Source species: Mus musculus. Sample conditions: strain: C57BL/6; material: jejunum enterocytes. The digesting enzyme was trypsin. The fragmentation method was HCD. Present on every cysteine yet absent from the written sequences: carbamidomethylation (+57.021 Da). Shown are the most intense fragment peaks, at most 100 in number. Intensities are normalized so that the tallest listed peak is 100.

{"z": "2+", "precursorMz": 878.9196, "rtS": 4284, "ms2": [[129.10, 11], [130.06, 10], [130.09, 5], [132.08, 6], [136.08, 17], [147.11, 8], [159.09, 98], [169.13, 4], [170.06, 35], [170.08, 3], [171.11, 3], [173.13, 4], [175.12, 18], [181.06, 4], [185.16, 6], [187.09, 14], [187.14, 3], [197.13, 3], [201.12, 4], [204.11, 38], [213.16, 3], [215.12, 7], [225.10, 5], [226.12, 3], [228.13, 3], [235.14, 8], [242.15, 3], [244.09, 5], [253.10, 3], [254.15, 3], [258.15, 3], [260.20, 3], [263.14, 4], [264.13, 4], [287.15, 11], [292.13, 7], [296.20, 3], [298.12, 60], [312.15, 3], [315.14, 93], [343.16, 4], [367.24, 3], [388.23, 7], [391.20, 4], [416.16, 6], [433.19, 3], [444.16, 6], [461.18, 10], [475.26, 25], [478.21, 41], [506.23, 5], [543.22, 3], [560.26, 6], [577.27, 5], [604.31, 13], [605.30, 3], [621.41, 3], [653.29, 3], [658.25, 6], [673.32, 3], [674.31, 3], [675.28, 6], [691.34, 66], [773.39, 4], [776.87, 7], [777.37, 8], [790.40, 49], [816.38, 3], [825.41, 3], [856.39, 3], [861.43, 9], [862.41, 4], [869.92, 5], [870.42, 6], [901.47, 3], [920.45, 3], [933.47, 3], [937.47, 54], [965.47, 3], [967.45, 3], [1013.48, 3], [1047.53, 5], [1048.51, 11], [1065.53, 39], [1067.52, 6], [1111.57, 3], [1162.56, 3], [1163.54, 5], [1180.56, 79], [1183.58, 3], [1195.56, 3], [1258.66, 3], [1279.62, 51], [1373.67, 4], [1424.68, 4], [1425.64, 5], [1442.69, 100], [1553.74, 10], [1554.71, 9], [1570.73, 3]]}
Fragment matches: 136.08 [Imm-Y]; 159.09 [Imm-W]; 175.12 [y1]; 235.14 [int. YV-CO]; 244.09 [int. DQ]; 263.14 [int. YV]; 264.13 [int. QY-CO]; 287.15 [a2]; 292.13 [int. QY]; 298.12 [b2-NH3]; 315.14 [b2]; 343.16 [int. VDQ]; 388.23 [y4]; 461.18 [b3-NH3]; 475.26 [y5]; 478.21 [b3]; 506.23 [int. QYVD]; 577.27 [b4]; 604.31 [y6]; 673.32 [y7-H2O]; 674.31 [y7-NH3]; 691.34 [y7]; 776.87 [y14-H2O 2+]; 777.37 [y14-H2O 2+ isotope]; 790.40 [y8]; 920.45 [y9-NH3]; 937.47 [y9]; 1047.53 [y10-H2O]; 1065.53 [y10]; 1180.56 [y11]; 1279.62 [y12]; 1424.68 [y13-H2O]; 1442.69 [y13]
Potential peptides:
1. WQYVDQFVSESGGVR - 99%
Error: +1.7 ppm
Matched intensity: 71%
Protein match: Harmonin (Ush1c, Q9ES64)
Location: 182-196
Organism: Mus musculus
Order not fixed by the main ion series: W1-Q2, G12-V14